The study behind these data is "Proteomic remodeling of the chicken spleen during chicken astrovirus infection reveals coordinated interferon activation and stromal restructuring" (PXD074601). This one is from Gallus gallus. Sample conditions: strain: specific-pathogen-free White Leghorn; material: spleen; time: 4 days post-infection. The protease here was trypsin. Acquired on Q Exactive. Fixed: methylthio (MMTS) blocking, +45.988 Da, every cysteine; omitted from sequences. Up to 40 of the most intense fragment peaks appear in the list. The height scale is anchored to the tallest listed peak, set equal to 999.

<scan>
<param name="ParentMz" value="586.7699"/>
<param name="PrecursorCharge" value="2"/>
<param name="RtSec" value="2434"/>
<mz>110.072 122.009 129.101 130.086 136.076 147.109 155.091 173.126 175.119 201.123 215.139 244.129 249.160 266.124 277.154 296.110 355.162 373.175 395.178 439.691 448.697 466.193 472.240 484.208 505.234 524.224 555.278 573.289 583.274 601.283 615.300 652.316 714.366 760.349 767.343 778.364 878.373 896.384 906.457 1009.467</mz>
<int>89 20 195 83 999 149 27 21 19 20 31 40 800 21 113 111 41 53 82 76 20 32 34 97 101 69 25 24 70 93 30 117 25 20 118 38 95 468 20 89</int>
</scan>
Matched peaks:
129.101 → y1-H2O
130.086 → y1-NH3
136.076 → Imm-Y
244.129 → DK internal
249.160 → a2
277.154 → b2
296.110 → y2
395.178 → y3
439.691 → y7-H2O²⁺
448.697 → y7²⁺
472.240 → DKEV internal
505.234 → y8²⁺
524.224 → y4
652.316 → y5
760.349 → b6-H2O
767.343 → y6
778.364 → b6
878.373 → y7-H2O
896.384 → y7
1009.467 → y8
Best hit: YIEDKEVCK - 99%
PTMs: only the fixed ones
Monoisotopic mass: 1171.5253 Da
Matched intensity: 80%
Cleavages seen: 7 of 8
Protein match: Albumin (ALB, P19121)